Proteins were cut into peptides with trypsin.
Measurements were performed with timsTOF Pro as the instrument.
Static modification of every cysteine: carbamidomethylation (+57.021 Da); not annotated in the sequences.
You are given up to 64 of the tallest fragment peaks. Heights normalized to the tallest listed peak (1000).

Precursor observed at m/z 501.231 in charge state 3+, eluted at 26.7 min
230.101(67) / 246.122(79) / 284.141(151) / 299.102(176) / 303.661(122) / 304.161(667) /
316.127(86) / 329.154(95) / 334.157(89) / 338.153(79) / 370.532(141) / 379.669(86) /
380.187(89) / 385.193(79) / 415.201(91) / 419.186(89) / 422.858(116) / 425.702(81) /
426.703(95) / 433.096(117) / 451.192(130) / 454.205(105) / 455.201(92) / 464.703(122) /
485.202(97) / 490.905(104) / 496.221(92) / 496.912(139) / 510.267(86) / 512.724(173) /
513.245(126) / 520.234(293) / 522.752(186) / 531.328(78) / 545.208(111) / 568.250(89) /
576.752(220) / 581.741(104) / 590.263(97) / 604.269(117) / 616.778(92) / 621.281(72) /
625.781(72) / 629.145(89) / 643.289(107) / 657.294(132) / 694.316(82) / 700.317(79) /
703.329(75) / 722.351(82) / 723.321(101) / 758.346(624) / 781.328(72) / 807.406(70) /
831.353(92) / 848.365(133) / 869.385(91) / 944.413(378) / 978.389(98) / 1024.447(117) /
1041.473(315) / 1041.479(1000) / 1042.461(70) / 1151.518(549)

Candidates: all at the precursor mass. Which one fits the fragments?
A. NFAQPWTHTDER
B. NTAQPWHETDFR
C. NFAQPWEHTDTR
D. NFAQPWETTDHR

Result: A, NFAQPWTHTDER. Totals of matched b and y ions: 10 for A, 3 for B, 5 for C and 5 for D.

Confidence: near certain, 99%
Labelled peaks: 304.161 [y2], 758.346 [y6], 1151.518 [y9-H2O], 944.413 [y7], 1041.473 [y8], 520.234 [y4], 576.752 [y9-NH3^2], 512.724 [y8-NH3^2], 284.141 [int PW], 657.294 [y5], 513.245 [int QPWT], 1024.447 [y8-NH3], 329.154 [y5^2], 419.186 [y3], 316.127 [b3-NH3], 379.669 [y6^2], 694.316 [y11^2]